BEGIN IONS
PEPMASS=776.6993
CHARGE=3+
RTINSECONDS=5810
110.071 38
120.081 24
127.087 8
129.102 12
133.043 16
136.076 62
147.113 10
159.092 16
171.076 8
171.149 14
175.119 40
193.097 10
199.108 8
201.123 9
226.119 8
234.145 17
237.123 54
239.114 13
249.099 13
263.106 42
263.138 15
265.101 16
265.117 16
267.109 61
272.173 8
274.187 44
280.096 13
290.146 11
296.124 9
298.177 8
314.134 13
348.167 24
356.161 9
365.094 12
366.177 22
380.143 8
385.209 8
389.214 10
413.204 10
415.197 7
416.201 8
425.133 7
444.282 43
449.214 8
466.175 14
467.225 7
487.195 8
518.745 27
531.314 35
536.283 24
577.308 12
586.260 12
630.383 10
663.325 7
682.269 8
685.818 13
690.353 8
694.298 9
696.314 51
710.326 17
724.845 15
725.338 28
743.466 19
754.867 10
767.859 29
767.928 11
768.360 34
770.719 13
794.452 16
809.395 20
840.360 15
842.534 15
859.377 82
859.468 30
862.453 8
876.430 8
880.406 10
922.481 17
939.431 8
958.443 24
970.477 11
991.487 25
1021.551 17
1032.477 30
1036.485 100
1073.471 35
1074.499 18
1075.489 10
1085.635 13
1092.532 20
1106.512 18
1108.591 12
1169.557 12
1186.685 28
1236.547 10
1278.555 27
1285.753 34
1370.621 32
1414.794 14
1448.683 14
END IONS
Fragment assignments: 175.119 is y1, 725.338 is y5, 840.360 is y6, 939.431 is y7, 1036.485 is y8, 518.745 is y8++, 1448.683 is y12, 724.845 is y12++, 416.201 is b4, 880.406 is b8, 171.149 is a2, 296.124 is int(PSE-H2O), 314.134 is int(PSE), 365.094 is int(C[+57.0215]GM[+15.9949]), 413.204 is int(PSEV), 110.071 is imm H, 120.081 is imm F, 133.043 is imm C(cam), 136.076 is imm Y
Plausible peptides: {"VVC[+57.0215]GM[+15.9949]LGFPSEVPVDSHYYR": "good"}
Error: +2.0 ppm; Backbone bonds with an ion: 7 of 19; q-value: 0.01; Source protein: Lysyl oxidase homolog 4 (LOXL4, Q96JB6); Stretches of unproven order: V1-G4, M5-F8, P9-V12, S16-Y19

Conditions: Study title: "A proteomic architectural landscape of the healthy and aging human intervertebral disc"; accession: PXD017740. Sample origin: Homo sapiens. Sample details: material: intervertebral disc; extract: 4M guanidine hydrochloride extract, tryptic peptides; fraction: high pH reversed-phase fraction 2. Proteins were cut into peptides with trypsin. The instrument in this experiment was Orbitrap Fusion Lumos; ions were fragmented by HCD.